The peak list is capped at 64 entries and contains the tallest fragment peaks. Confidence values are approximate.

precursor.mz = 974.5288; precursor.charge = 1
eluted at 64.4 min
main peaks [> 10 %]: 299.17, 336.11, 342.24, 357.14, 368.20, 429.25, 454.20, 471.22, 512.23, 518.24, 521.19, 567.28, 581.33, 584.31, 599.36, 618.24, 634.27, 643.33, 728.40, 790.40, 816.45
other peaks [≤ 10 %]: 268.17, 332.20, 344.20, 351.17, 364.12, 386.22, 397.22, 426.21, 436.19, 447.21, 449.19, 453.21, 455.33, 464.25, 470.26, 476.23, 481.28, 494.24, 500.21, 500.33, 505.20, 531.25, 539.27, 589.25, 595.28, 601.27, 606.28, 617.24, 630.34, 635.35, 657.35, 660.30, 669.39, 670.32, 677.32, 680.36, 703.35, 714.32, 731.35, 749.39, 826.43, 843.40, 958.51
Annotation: {"447.21": "y4", "643.33": "y6", "790.40": "y7", "332.20": "b3", "429.25": "b4", "599.36": "b6", "728.40": "b7", "268.17": "internal-PVA", "344.20": "internal-FPV", "512.23": "internal-PVAED"}
Suggested sequence: ALFPVAEDI
How sure: 0.99
Mods: none
Bonds covered: 6 of 8
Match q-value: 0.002
Protein match: Activating signal cointegrator 1 complex subunit 2 (ASCC2, Q9H1I8)
Taxon: Homo sapiens
Neutral mass: 973.522 Da

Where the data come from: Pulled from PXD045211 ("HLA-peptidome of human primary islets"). Sample species: Homo sapiens. Islets lysed by bead beating in IGEPAL buffer; HLA-I complexes immunoprecipitated with W6/32 beads, peptides acid-eluted, 5 kDa filtered, C18 cleaned; nanoElute Aurora C18 60 min gradient on timsTOF SCP, DDA-PASEF. Recorded for this sample: material: pancreatic islets; clinical group: non-diabetic donor; treatment: none (untreated); extract: HLA class I-bound peptides (W6/32 immunoprecipitation). Sample preparation did not include digestion with a protease. MS/MS acquired on timsTOF SCP.